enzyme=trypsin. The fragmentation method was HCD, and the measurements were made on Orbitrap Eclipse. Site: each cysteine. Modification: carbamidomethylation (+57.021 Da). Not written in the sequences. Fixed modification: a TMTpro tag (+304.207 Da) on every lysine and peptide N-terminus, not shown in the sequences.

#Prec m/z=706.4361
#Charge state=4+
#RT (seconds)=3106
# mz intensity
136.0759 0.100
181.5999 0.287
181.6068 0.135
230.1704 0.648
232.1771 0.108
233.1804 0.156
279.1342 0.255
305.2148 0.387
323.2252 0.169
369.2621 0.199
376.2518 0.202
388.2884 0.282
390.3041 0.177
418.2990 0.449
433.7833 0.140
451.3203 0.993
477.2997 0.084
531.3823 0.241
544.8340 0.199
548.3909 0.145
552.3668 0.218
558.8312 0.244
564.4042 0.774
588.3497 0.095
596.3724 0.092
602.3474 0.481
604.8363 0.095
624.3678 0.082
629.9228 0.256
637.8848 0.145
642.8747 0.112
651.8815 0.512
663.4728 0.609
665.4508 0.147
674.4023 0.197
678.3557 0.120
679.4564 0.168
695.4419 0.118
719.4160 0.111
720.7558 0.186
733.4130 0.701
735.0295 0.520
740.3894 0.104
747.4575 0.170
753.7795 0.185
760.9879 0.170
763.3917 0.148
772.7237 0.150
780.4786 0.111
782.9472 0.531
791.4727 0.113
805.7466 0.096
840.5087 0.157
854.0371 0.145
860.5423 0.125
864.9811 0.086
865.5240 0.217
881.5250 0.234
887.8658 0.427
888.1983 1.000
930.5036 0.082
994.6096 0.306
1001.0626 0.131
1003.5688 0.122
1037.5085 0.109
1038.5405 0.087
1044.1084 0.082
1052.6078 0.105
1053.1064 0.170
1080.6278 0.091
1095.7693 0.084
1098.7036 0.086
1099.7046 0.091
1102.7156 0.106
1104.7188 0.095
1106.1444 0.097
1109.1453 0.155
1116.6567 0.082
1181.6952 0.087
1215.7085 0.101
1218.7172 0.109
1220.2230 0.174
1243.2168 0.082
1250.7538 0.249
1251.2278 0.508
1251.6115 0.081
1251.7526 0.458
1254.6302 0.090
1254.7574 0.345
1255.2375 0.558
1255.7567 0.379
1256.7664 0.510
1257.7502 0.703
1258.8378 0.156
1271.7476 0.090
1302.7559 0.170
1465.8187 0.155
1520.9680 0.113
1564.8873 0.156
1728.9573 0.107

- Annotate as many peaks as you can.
  451.3203  y1
564.4042  y2
733.4130  b7^2
663.4728  y3
782.9472  b8^2
651.8815  b6^2
602.3474  b5^2
305.2148  cleaved tag
629.9228  y5^2
558.8312  b4^2
369.2621  b1^2
720.7558  b10^3
753.7795  b11^3
760.9879  y7^2
1302.7559  b6
679.4564  y6^2
1564.8873  b8
1258.8378  y5
1465.8187  b7
548.3909  y4^2
854.0371  y9^2
433.7833  b2^2
695.4419  internal-VYK
1520.9680  y7
791.4727  b12^3
642.8747  b6-H2O^2
136.0759  Imm-Y
1080.6278  b10^2
1095.7693  y4
477.2997  b3^2
1116.6567  b4

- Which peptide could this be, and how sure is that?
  {"KESYSVYVYKVLK": "firm, 99%"}

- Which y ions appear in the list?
  y1, y2, y3, y4, y5, y6, y7 and y9.